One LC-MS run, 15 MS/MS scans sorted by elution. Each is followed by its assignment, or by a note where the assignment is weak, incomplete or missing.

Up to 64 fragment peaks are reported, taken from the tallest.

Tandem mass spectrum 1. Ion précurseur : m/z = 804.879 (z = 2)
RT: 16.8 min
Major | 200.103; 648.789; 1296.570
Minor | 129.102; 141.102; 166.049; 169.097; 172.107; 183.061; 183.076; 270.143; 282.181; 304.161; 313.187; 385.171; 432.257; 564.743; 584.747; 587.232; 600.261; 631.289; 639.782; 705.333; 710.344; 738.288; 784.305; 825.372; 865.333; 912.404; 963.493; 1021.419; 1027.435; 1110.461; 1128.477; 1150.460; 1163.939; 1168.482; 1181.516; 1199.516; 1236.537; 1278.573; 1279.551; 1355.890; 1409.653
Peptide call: AQIPATDSDYDREK
Estimated probability: 99%
Fragment assignments: y1-H2O 129.102, PA-CO internal 141.102, PA internal 169.097, a2 172.107, b2-NH3 183.076, b2 200.103, PAT internal 270.143, IPA internal 282.181, b3 313.187, PATD internal 385.171, y3 432.257, y9++ 564.743, PATDSD internal 587.232, y10++ 600.261, y11-H2O++ 639.782, y11++ 648.789, y12++ 705.333, y5 710.344, y6 825.372, y7 912.404, y8 1027.435, y9-H2O 1110.461, y9 1128.477, y10-H2O 1181.516, y10 1199.516, y11-NH3 1279.551, y11 1296.570, y12 1409.653

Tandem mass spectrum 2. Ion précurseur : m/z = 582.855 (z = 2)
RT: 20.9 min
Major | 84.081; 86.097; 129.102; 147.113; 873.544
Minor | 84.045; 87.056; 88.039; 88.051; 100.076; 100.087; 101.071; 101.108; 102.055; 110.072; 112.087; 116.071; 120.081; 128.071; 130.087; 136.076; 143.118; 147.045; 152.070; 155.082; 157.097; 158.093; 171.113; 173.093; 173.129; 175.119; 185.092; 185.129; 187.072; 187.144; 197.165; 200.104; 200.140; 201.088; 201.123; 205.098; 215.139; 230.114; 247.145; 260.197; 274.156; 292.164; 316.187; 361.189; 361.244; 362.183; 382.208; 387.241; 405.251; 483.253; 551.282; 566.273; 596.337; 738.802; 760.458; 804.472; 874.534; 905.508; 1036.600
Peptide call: KYLGQTITIK
Estimated probability: 99%
Fragment assignments: immonium Q-NH3 84.045, immonium K-NH3 84.081, immonium L/I 86.097, immonium Q 101.071, a1 101.108, y1-H2O 129.102, y1-NH3 130.087, immonium Y 136.076, y1 147.113, y2 260.197, b2-H2O 274.156, b2 292.164, TIT internal 316.187, y3 361.244, b3-H2O 387.241, b3 405.251, y7 760.458, b7 804.472, y8 873.544, b8 905.508, y9 1036.600

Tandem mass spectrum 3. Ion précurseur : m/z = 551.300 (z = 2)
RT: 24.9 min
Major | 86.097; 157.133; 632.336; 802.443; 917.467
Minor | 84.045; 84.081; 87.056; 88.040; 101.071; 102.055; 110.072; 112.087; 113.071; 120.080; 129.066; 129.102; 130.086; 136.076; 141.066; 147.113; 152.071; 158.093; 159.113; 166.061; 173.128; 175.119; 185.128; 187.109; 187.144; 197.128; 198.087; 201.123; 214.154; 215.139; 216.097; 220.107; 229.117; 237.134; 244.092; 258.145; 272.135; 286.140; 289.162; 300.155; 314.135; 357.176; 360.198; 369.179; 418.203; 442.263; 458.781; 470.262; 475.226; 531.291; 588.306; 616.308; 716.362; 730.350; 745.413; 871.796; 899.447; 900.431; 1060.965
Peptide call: AIDGLTIENR
Estimated probability: 99%
Fragment assignments: immonium E-H2O 84.045, immonium L/I 86.097, immonium N 87.056, immonium D 88.040, immonium E 102.055, immonium R-NH3 112.087, a2 157.133, y1-NH3 158.093, y1 175.119, b2 185.128, LT-CO internal 187.144, LT-H2O internal 197.128, ID-CO internal 201.123, LT internal 215.139, EN-CO internal 216.097, ID internal 229.117, EN internal 244.092, y2-NH3 272.135, IDG internal 286.140, y2 289.162, b3 300.155, b4 357.176, y3 418.203, a5 442.263, b5 470.262, y4 531.291, y5 632.336, y6 745.413, y7 802.443, y8-H2O 899.447, y8 917.467

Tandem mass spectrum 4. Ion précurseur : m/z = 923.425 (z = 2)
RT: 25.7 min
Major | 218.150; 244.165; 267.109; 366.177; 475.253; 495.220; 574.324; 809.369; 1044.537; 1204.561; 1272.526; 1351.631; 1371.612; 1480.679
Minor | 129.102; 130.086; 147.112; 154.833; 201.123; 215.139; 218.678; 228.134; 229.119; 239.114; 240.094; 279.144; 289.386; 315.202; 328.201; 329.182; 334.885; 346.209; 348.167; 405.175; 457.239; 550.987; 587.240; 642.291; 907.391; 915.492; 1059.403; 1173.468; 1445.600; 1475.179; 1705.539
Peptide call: DIHEFC(+57.02)EQNVVEQAK
Estimated probability: 99%
Fragment assignments: y1-H2O 129.102, y1-NH3 130.086, y1 147.112, a2 201.123, y2 218.150, b2 229.119, HE-CO internal 239.114, HE internal 267.109, y3-H2O 328.201, y3-NH3 329.182, y3 346.209, b3-H2O 348.167, b3 366.177, y4-H2O 457.239, y4 475.253, b4 495.220, y5 574.324, b9++ 587.240, b5 642.291, y13++ 809.369, y8 915.492, y9 1044.537, b9 1173.468, y10 1204.561, b10 1272.526, y11 1351.631, b11 1371.612, y12 1480.679

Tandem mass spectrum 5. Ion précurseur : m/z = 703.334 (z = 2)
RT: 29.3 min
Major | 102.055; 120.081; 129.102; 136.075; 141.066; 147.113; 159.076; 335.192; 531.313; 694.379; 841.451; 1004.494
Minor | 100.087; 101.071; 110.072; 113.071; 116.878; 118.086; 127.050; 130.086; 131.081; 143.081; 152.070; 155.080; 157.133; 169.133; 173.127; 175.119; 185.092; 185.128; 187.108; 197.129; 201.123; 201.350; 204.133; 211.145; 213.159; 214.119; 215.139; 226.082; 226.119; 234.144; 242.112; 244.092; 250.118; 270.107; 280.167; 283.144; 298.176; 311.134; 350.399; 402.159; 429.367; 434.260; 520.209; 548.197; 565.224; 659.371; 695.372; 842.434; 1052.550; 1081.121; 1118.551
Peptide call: GTENYFYPVTSK
Estimated probability: 99%
Fragment assignments: immonium E 102.055, immonium F 120.081, y1-H2O 129.102, y1-NH3 130.086, a2 131.081, immonium Y 136.075, b2-H2O 141.066, y1 147.113, b2 159.076, PV-CO internal 169.133, VT-CO internal 173.127, PV internal 197.129, VT internal 201.123, EN-H2O internal 226.082, y2 234.144, EN internal 244.092, b3-H2O 270.107, PVT-H2O internal 280.167, PVT internal 298.176, y3 335.192, b4 402.159, y4 434.260, y5 531.313, b5-NH3 548.197, b5 565.224, y6 694.379, y7 841.451, y9 1118.551

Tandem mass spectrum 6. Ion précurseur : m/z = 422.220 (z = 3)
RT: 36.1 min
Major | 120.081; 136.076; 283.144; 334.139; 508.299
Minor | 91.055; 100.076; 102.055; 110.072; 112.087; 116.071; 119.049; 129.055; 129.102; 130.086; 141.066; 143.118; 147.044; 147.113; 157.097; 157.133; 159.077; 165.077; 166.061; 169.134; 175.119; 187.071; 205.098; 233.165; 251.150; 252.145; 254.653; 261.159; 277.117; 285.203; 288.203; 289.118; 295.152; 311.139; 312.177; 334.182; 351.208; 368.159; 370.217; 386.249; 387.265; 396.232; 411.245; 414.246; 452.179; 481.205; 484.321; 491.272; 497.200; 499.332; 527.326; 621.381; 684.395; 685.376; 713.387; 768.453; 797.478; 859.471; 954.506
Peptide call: YFGEFLPVHR
Estimated probability: 99%
Fragment assignments: immonium E 102.055, immonium H 110.072, immonium R-NH3 112.087, immonium F 120.081, immonium Y 136.076, GE-CO internal 159.077, y1 175.119, GE internal 187.071, FG internal 205.098, FL-CO internal 233.165, y4++ 254.653, FL internal 261.159, EF internal 277.117, a2 283.144, y2-NH3 295.152, b2 311.139, y2 312.177, FGE internal 334.139, b3 368.159, y3 411.245, FGEF internal 481.205, y4-NH3 491.272, b4 497.200, y4 508.299, y5 621.381, y6 768.453, y8 954.506

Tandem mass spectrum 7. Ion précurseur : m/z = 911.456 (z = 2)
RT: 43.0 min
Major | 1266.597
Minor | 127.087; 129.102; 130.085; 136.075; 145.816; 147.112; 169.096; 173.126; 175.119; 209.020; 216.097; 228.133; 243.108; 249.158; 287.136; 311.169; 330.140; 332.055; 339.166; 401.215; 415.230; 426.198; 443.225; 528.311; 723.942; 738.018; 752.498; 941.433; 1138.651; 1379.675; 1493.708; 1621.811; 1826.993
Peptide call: ISQNLPLDYTFEPER
Estimated probability: 99%
Fragment assignments: immonium Y 136.075, a2 173.126, y1 175.119, SQ internal 216.097, NL internal 228.133, QN internal 243.108, y2-NH3 287.136, b3-H2O 311.169, SQN internal 330.140, y3 401.215, a4 415.230, b4-NH3 426.198, b4 443.225, y7 941.433, y10 1266.597, y11 1379.675, y12 1493.708, y13 1621.811

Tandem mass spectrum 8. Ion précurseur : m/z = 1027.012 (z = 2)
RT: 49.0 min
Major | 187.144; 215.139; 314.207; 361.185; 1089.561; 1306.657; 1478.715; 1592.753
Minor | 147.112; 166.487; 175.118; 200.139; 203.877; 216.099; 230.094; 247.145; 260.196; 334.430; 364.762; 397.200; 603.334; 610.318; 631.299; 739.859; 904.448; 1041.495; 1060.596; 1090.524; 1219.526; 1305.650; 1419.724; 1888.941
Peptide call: TLVFNPYEGKWDDDLLK
Estimated probability: 90%
Fragment assignments: y1 147.112, a2 187.144, b2 215.139, VF internal 247.145, y2 260.196, b3 314.207, VFN internal 361.185, y5 603.334, y12++ 739.859, y7 904.448, y9 1089.561, y12 1478.715, y13 1592.753

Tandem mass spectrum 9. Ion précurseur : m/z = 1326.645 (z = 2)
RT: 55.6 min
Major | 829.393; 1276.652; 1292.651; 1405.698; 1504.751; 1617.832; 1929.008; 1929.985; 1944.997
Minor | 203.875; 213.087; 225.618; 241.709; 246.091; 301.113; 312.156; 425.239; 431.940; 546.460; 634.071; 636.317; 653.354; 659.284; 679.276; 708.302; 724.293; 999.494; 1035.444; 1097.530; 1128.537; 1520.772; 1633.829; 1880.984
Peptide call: IYGENM(+15.99)PDVLVEPTTTEEVAAVMK
Estimated probability: 60%
Fragment assignments: PD internal 213.087, GEN internal 301.113, PDV internal 312.156, PDVL internal 425.239, PDVLVE internal 653.354, PTTTEE internal 659.284, b6 724.293, b9 1035.444, y12 1276.652, y13 1405.698, y14 1504.751, y15 1617.832, y18 1929.008

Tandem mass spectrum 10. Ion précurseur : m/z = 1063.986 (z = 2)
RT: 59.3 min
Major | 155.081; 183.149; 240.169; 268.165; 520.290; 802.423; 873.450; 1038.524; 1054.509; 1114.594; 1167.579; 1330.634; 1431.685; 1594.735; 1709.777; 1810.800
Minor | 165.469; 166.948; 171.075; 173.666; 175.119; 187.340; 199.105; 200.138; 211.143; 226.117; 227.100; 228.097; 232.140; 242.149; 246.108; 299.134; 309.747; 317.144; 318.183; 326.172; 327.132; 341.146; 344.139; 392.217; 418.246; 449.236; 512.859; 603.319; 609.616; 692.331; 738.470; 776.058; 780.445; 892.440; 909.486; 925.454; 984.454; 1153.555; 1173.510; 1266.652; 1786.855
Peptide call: TSGATDYTYEEEFLTLMR
Estimated probability: 99%
Fragment assignments: b2-H2O 171.075, y1 175.119, b3-H2O 228.097, b3 246.108, b4-H2O 299.134, b4 317.144, y4 520.290, y6 780.445, y7 909.486, y8 1038.524, y9 1167.579, y10 1330.634, y11 1431.685, y12 1594.735, y13 1709.777, y14 1810.800

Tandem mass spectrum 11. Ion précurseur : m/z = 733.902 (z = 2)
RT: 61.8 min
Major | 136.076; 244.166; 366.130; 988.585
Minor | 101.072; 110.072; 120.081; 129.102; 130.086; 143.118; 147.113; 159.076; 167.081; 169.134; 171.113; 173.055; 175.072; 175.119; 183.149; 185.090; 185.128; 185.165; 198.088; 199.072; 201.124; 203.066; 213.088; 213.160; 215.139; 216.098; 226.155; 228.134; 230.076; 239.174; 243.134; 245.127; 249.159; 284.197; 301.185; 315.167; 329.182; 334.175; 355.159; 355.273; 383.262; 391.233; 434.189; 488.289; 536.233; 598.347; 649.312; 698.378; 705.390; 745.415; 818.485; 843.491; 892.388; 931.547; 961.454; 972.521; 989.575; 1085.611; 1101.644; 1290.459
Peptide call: SDYLGLLSQVFPK
Estimated probability: 99%
Fragment assignments: immonium Q 101.072, immonium F 120.081, y1-H2O 129.102, y1-NH3 130.086, immonium Y 136.076, LG-CO internal 143.118, y1 147.113, LG internal 171.113, a2 175.072, SQ-H2O internal 198.088, LS internal 201.124, b2 203.066, SQ internal 216.098, y2-H2O 226.155, QV internal 228.134, y2 244.166, FP internal 245.127, LGL internal 284.197, SQV internal 315.167, LSQ internal 329.182, YLG internal 334.175, b3 366.130, y3 391.233, b5 536.233, b6 649.312, y6 705.390, y7 818.485, y8 931.547, y9 988.585

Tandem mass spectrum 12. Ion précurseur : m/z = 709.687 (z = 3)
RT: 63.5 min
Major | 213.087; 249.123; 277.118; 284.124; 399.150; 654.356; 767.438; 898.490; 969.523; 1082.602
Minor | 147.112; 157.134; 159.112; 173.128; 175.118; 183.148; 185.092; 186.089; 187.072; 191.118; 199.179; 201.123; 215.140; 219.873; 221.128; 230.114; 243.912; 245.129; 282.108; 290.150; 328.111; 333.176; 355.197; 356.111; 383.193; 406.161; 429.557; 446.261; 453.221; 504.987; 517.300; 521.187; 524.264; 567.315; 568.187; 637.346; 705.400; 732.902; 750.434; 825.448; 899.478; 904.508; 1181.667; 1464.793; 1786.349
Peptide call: AAFEEDPDAVLAMLHALGEK
Estimated probability: 99%
Fragment assignments: y1 147.112, DP-CO internal 185.092, DA internal 187.072, DP internal 213.087, FE-CO internal 249.123, FE internal 277.118, PDA internal 284.124, b3 290.150, y3 333.176, PDAV internal 383.193, DPDA internal 399.150, FEE internal 406.161, y4 446.261, y5 517.300, FEED internal 521.187, PDAVLA internal 567.315, y6 654.356, y14++ 732.902, y7 767.438, y8 898.490, y9 969.523, y10 1082.602, y11 1181.667, y14 1464.793

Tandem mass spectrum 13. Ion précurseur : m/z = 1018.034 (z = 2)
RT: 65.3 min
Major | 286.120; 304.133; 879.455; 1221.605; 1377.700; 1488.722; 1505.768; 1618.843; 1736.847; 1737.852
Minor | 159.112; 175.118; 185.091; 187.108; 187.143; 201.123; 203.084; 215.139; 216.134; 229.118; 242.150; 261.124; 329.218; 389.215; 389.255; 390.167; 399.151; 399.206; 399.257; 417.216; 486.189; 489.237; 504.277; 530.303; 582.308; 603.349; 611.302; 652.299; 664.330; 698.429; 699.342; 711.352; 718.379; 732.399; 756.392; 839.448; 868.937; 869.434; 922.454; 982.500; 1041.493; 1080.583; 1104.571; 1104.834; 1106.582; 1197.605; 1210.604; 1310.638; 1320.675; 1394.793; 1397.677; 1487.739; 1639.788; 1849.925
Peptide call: MATILQGVDNIFEVDTIR
Estimated probability: 99%
Fragment assignments: y1 175.118, TI-CO internal 187.143, EV-CO internal 201.123, b2 203.084, TI internal 215.139, EV internal 229.118, LQ internal 242.150, b3-H2O 286.120, b3 304.133, y3 389.255, b4-H2O 399.206, ATIL internal 399.257, b4 417.216, y4 504.277, b5 530.303, y5 603.349, y10++ 611.302, y6 732.399, y7 879.455, y9 1106.582, y10 1221.605, y11 1320.675, y12 1377.700, y13-H2O 1487.739, y13-NH3 1488.722, y13 1505.768, y14 1618.843

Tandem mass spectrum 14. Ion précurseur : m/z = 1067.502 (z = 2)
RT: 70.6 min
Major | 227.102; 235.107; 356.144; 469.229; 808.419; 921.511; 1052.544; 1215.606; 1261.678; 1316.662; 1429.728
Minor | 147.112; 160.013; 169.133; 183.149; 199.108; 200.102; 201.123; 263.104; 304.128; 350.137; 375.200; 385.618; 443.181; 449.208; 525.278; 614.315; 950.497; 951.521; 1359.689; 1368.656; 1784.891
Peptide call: DFSPEEITYMIDYAQALK
Estimated probability: 99%
Fragment assignments: y1 147.112, PE-CO internal 199.108, AQ internal 200.102, PE internal 227.102, a2 235.107, b2 263.104, b3 350.137, PEE internal 356.144, SPEE internal 443.181, PEEI internal 469.229, y7 808.419, y8 921.511, y9 1052.544, y10 1215.606, y11 1316.662, y12 1429.728, y15 1784.891

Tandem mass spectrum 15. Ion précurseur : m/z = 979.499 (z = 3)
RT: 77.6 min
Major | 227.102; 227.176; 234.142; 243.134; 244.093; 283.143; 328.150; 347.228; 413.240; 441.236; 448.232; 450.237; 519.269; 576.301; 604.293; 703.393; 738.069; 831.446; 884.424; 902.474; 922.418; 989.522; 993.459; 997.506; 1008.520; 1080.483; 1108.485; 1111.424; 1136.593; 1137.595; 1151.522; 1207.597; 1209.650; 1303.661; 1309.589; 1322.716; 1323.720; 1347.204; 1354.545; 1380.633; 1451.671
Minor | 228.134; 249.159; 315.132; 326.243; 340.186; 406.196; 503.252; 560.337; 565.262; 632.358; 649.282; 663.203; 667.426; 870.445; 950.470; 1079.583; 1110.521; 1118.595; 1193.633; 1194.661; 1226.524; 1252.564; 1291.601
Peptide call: ILVPMINEGIEIYAAGTASAEDIDTAMK
Estimated probability: 90%
Fragment assignments: b2 227.176, b3 326.243, EIY internal 406.196, GIEI internal 413.240, y4 450.237, y5 565.262, b6 667.426, y8 922.418, y9 993.459, y10 1080.483, y11 1151.522, b11 1209.650, y12 1252.564, y13 1309.589, y14 1380.633, y15 1451.671

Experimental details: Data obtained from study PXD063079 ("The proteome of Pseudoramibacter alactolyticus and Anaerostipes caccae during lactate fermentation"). The study's record names Anaerostipes caccae and Pseudoramibacter alactolyticus. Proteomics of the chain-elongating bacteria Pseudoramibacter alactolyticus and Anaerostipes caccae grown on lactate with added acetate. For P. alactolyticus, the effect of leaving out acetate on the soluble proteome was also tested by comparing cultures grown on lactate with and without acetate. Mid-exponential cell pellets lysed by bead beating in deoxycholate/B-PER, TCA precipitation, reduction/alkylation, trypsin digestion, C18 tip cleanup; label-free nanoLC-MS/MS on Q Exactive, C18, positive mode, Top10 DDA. Sample details: material: cells; time: mid-exponential phase. Digest: trypsin. The spectra come from Q Exactive, and fragmentation was by HCD.